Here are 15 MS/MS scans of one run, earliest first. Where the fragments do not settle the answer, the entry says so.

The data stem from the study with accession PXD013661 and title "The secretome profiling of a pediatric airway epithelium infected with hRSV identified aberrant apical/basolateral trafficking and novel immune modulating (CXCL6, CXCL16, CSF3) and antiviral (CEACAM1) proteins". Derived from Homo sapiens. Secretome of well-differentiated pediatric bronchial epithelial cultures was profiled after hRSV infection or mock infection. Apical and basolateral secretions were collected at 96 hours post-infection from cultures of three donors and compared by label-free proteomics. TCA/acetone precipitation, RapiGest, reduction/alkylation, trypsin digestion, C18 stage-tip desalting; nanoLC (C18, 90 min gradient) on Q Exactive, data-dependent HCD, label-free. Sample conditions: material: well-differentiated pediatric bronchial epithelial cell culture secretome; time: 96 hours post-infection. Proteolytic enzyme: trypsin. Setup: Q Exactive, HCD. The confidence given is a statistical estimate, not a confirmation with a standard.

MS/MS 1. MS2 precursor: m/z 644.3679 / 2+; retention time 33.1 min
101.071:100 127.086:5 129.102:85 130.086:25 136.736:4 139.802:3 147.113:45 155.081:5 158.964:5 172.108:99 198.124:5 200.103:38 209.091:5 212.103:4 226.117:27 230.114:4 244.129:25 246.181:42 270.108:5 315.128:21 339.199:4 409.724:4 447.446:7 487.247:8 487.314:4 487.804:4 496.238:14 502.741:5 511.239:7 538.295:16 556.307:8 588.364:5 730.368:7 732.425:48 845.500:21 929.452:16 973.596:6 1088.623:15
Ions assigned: 147.113 is y1, 246.181 is y2, 588.364 is y5, 732.425 is y7, 845.500 is y8, 973.596 is y9, 487.314 is y9++, 1088.623 is y10, 200.103 is b2, 315.128 is b3, 556.307 is b5, 929.452 is b9, 129.102 is y1-H2O, 130.086 is y1-NH3, 538.295 is b5-H2O, 101.071 is a1, 172.108 is a2, 212.103 is TQ-H2O internal, 230.114 is TQ internal, 244.129 is DK internal
Suggested sequence: [Carbamidomethyl]-AADKLGSTQIVK (70%)

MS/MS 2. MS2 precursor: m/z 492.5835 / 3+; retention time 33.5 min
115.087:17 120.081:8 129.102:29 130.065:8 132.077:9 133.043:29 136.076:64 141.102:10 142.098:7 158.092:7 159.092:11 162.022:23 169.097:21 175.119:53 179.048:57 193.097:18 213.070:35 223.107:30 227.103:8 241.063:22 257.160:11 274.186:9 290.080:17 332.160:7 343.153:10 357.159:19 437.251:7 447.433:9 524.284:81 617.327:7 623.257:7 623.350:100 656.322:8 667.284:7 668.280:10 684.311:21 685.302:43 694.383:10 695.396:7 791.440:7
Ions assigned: 175.119 is y1, 274.186 is y2, 437.251 is y3, 524.284 is y4, 623.350 is y5, 694.383 is y6, 791.440 is y7, 617.327 is y11++, 685.302 is b6, 343.153 is b6++, 158.092 is y1-NH3, 257.160 is y2-NH3, 667.284 is b6-H2O, 668.280 is b6-NH3, 141.102 is PA-CO internal, 169.097 is PA internal, 136.076 is immonium Y
Suggested sequence: NQNRGN[Deamidated]PAVSYVR (40%); or NQN[Deamidated]RGNPAVSYVR (30%); or N[Deamidated]QNRGNPAVSYVR (20%); or NQ[Deamidated]NRGNPAVSYVR (5%)
Localization is not certain.

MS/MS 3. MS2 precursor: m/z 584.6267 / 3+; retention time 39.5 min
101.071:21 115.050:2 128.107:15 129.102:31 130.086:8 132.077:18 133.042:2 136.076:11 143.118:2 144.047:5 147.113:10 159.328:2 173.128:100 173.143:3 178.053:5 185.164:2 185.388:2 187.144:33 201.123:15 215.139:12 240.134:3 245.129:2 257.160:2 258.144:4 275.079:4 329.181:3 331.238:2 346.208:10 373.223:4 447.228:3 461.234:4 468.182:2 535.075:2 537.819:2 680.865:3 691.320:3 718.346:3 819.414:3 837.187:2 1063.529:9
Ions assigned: 147.113 is y1, 346.208 is y3, 461.234 is y4, 691.320 is y6, 819.414 is y7, 1063.529 is y9, 201.123 is b2, 129.102 is y1-H2O, 130.086 is y1-NH3, 257.160 is y2-H2O, 258.144 is y2-NH3, 329.181 is y3-NH3, 173.128 is a2, 187.144 is TI-CO internal, 215.139 is TI internal, 245.129 is PF internal, 275.079 is NC[Carbamidomethyl] internal, 373.223 is PFK internal, 101.071 is immonium Q, 133.042 is immonium C(cam)
Suggested sequence: TVTINC[Carbamidomethyl]PFKTEN[Deamidated]AQK (99%)
Modifications: carbamidomethylation on C6 and deamidation on N12; Calculated monoisotopic mass: 1750.8560 Da; Share of listed intensity explained: 76%

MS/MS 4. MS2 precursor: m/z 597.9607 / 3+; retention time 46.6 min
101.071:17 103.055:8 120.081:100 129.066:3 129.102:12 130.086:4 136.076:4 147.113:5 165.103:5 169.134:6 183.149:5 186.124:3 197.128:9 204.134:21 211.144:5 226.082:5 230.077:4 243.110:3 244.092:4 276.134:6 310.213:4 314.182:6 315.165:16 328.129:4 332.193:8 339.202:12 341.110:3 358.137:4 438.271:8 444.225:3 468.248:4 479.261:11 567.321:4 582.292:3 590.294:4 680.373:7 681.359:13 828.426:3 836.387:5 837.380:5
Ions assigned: 147.113 is y1, 204.134 is y2, 332.193 is y3, 479.261 is y4, 836.387 is y7, 197.128 is b2, 310.213 is b3, 438.271 is b4, 681.359 is b6, 828.426 is b7, 129.102 is y1-H2O, 130.086 is y1-NH3, 186.124 is y2-H2O, 314.182 is y3-H2O, 315.165 is y3-NH3, 590.294 is y5-NH3, 169.134 is a2, 183.149 is PL-CO internal, 211.144 is PL internal, 230.077 is DN internal, 243.110 is NQ internal, 244.092 is QN[Deamidated] internal, 276.134 is FQ internal, 339.202 is PLQ internal, 358.137 is QDN internal, 582.292 is PLQQN[Deamidated] internal, 101.071 is immonium Q, 120.081 is immonium F
Suggested sequence: VPLQQN[Deamidated]FQDNQFQGK (60%); or VPLQQ[Deamidated]NFQDNQFQGK (25%)
Localization is not certain.

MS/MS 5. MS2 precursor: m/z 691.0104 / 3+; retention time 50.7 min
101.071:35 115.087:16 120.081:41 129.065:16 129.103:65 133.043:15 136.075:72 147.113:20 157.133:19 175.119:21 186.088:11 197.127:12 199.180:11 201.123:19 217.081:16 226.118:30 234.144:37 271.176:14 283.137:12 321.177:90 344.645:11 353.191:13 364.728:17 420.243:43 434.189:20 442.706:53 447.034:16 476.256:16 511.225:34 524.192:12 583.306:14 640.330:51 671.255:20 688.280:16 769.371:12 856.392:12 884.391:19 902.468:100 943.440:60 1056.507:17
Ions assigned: 147.113 is y1, 234.144 is y2, 321.177 is y3, 420.243 is y4, 583.306 is y5, 640.330 is y6, 769.371 is y7, 856.392 is y8, 943.440 is y9, 1056.507 is y10, 688.280 is b7, 344.645 is b7++, 129.103 is y1-H2O, 511.225 is b6-NH3, 671.255 is b7-NH3, 884.391 is b9-H2O, 442.706 is b9-H2O++, 101.071 is GA-CO internal, 129.065 is GA internal, 201.123 is IS internal, 217.081 is SE internal, 133.043 is immonium C(cam), 136.075 is immonium Y
Suggested sequence: Q[Deamidated]GARGGC[Carbamidomethyl]ITLISSEGYVSSK (90%)
Modifications: deamidation on Q1 and carbamidomethylation on C7; Calculated monoisotopic mass: 2070.0052 Da; Share of listed intensity explained: 66%

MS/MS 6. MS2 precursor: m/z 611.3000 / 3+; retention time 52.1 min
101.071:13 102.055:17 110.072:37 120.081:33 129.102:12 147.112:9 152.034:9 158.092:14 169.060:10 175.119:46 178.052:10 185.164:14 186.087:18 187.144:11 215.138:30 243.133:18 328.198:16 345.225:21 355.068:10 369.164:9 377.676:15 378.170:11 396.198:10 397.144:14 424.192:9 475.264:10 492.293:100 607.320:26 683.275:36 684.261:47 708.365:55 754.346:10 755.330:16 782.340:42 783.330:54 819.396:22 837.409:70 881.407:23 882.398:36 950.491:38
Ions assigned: 175.119 is y1, 345.225 is y3, 492.293 is y4, 607.320 is y5, 708.365 is y6, 837.409 is y7, 950.491 is y8, 684.261 is b7, 783.330 is b8, 882.398 is b9, 158.092 is y1-NH3, 328.198 is y3-NH3, 475.264 is y4-NH3, 819.396 is y7-H2O, 755.330 is a8, 215.138 is IE-CO internal, 243.133 is IE internal, 397.144 is HGSD internal, 102.055 is immonium E, 110.072 is immonium H, 120.081 is immonium F
Suggested sequence: ASQ[Deamidated]HGSDVVIETDFGLR (40%); or ASQHGSDVVIETDFGLR via the M+1 peak (25%)
The 1 Da shift has two readings: isotope or deamidation.

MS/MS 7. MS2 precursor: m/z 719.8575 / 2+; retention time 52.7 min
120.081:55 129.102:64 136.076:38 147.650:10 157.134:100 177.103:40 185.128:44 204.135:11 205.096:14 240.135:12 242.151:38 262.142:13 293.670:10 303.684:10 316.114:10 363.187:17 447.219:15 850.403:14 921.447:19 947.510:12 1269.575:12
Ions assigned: 262.142 is y2, 363.187 is y3, 850.403 is y8, 921.447 is y9, 185.128 is b2, 242.151 is b3, 157.134 is a2, 177.103 is GF-CO internal, 205.096 is GF internal, 120.081 is immonium F
Suggested sequence: ALGFEAAESSLTKD (90%)
Modifications: none; Calculated monoisotopic mass: 1437.6987 Da; Share of listed intensity explained: 63%

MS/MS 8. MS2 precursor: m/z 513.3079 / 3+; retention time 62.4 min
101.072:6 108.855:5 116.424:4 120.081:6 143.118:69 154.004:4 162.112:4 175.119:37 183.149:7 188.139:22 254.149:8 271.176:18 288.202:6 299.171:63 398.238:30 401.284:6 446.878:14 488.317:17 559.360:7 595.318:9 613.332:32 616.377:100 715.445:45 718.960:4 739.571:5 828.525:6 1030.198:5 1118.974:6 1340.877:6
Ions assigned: 175.119 is y1, 288.202 is y2, 401.284 is y3, 488.317 is y4, 559.360 is y5, 616.377 is y6, 715.445 is y7, 828.525 is y8, 299.171 is b2, 398.238 is b3, 613.332 is b5, 595.318 is b5-H2O, 143.118 is a1, 271.176 is a2, 101.072 is immonium Q
Suggested sequence: [Carbamidomethyl]-LQVNTPLVGASLLR (75%)

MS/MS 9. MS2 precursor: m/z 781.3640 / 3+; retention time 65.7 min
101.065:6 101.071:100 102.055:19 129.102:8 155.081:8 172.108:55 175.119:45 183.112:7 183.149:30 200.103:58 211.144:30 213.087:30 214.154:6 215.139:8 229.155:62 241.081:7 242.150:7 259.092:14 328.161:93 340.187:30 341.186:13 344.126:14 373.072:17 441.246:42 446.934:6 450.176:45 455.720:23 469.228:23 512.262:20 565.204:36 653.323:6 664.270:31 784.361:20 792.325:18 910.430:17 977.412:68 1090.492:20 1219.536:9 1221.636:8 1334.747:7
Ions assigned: 175.119 is y1, 450.176 is y3, 565.204 is y4, 664.270 is y5, 792.325 is y6, 977.412 is y8, 1090.492 is y9, 1219.536 is y10, 200.103 is b2, 328.161 is b3, 441.246 is b4, 653.323 is b6, 784.361 is b7, 101.071 is a1, 172.108 is a2, 183.149 is LP-CO internal, 211.144 is LP internal, 213.087 is PD internal, 214.154 is QL-CO internal, 241.081 is EE-H2O internal, 242.150 is QL internal, 259.092 is EE internal, 340.187 is PLE internal, 344.126 is PDM internal, 469.228 is PLEE internal, 102.055 is immonium E
Suggested sequence: [Carbamidomethyl]-AAQLPDMPLEELGQQVDC[Carbamidomethyl]DR (75%)

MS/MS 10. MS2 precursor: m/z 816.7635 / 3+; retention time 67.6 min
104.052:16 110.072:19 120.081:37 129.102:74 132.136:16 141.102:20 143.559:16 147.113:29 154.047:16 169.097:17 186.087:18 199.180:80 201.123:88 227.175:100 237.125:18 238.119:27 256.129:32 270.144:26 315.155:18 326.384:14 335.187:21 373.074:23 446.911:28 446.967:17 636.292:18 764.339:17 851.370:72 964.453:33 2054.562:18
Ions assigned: 147.113 is y1, 764.339 is y7, 851.370 is y8, 964.453 is y9, 227.175 is b2, 129.102 is y1-H2O, 199.180 is a2, 238.119 is SPA-H2O internal, 256.129 is SPA internal
Suggested sequence: LLISSLSESPASVSILSQADN[Deamidated]TSK (85%)
Modifications: deamidation on N21; Calculated monoisotopic mass: 2447.2643 Da; Share of listed intensity explained: 50%

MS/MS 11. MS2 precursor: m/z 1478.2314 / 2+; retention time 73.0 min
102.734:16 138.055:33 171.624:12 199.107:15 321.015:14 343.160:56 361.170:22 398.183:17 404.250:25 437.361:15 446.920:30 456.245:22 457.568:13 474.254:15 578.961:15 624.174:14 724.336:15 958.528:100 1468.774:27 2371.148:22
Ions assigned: 404.250 is y4, 1468.774 is y13, 361.170 is b4, 474.254 is b5, 343.160 is b4-H2O, 456.245 is b5-H2O, 199.107 is PT internal, 398.183 is PWN internal
Suggested sequence: STATLIDEPTEVDDPWNLPTLQDSGIK (60%)

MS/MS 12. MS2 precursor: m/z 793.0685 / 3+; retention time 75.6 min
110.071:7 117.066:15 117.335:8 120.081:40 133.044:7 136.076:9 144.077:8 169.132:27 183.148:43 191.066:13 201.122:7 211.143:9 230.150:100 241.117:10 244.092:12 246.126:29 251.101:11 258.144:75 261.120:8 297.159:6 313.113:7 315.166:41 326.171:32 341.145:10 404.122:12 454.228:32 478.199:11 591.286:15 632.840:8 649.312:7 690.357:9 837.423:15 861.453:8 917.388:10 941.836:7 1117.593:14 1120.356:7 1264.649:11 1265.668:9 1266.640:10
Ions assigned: 191.066 is y2, 917.388 is y8, 258.144 is b2, 315.166 is b3, 1117.593 is b10, 1264.649 is b11, 632.840 is b11++, 297.159 is b3-H2O, 117.066 is a1, 230.150 is a2, 183.148 is LP-CO internal, 211.143 is LP internal, 244.092 is EN internal, 326.171 is PID internal, 341.145 is PEN internal, 404.122 is DQC[Carbamidomethyl] internal, 454.228 is LPEN internal, 591.286 is PENHI internal, 690.357 is PENHIV internal, 110.071 is immonium H, 120.081 is immonium F, 133.044 is immonium C(cam)
Suggested sequence: [Carbamidomethyl]-SLGLPENHIVFPVPIDQC[Carbamidomethyl]IDG (35%)

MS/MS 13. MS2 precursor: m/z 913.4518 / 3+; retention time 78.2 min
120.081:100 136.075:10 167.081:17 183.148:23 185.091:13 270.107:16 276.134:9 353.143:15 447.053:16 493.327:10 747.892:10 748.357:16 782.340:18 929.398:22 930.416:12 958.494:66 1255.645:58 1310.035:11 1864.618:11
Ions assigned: 748.357 is y6, 958.494 is y8, 1255.645 is y11, 782.340 is b7, 929.398 is b8, 167.081 is PS-H2O internal, 185.091 is PS internal, 270.107 is PN[Deamidated]G internal, 120.081 is immonium F
Suggested sequence: NPNNDQVFPN[Deamidated]GTLAPSIPIWGGSWR (55%); or NPNNDQVFPNGTLAPSIPIWGGSWR via the M+1 peak (5%)
The 1 Da shift has two readings: isotope or deamidation.

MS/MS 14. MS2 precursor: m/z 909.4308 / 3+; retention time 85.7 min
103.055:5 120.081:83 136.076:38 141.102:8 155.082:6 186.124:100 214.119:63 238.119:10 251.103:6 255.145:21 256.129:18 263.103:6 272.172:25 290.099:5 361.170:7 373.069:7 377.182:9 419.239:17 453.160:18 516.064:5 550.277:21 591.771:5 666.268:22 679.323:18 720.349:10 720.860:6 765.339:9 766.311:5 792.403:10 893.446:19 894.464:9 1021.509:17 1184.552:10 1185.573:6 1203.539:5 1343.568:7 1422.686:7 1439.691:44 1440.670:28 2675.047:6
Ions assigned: 272.172 is y2, 419.239 is y3, 550.277 is y4, 679.323 is y5, 792.403 is y6, 893.446 is y7, 1021.509 is y8, 1439.691 is y12, 720.349 is y12++, 214.119 is b2, 377.182 is b3, 666.268 is b6, 765.339 is b7, 255.145 is y2-NH3, 1422.686 is y12-NH3, 186.124 is a2, 155.082 is PG internal, 238.119 is PGT-H2O internal, 251.103 is YS internal, 256.129 is PGT internal, 263.103 is FD internal, 290.099 is SSD internal, 453.160 is YSSD internal, 120.081 is immonium F, 136.076 is immonium Y
Suggested sequence: [Carbamidomethyl]-GVYSSDVFDIFPGTYQTLEMFPR (75%)

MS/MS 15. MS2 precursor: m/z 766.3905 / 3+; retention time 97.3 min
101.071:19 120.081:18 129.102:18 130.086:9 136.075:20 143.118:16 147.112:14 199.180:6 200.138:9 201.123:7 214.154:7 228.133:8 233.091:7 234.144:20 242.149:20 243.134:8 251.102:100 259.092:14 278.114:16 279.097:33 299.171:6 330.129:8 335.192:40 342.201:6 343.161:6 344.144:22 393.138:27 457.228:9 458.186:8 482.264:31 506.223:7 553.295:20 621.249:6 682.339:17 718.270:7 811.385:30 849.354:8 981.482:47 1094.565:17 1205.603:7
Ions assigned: 147.112 is y1, 234.144 is y2, 335.192 is y3, 482.264 is y4, 553.295 is y5, 682.339 is y6, 811.385 is y7, 981.482 is y9, 1094.565 is y10, 279.097 is b2, 393.138 is b3, 506.223 is b4, 621.249 is b5, 849.354 is b7, 129.102 is y1-H2O, 130.086 is y1-NH3, 1205.603 is y11-NH3, 718.270 is b6-H2O, 251.102 is a2, 200.138 is NL-CO internal, 214.154 is LQ-CO internal, 228.133 is NL internal, 242.149 is LQ internal, 243.134 is IE internal, 259.092 is EE internal, 278.114 is YN internal, 299.171 is QLG internal, 330.129 is EEA internal, 342.201 is DIL internal, 343.161 is NLN[Deamidated] internal, 344.144 is LN[Deamidated]D internal, 457.228 is LN[Deamidated]DI internal, 458.186 is NLN[Deamidated]D internal, 101.071 is immonium Q, 120.081 is immonium F, 136.075 is immonium Y
Suggested sequence: DYNLN[Deamidated]DILLQLGIEEAFTSK (98%)
Modifications: deamidation on N5; Calculated monoisotopic mass: 2296.1475 Da; Share of listed intensity explained: 95%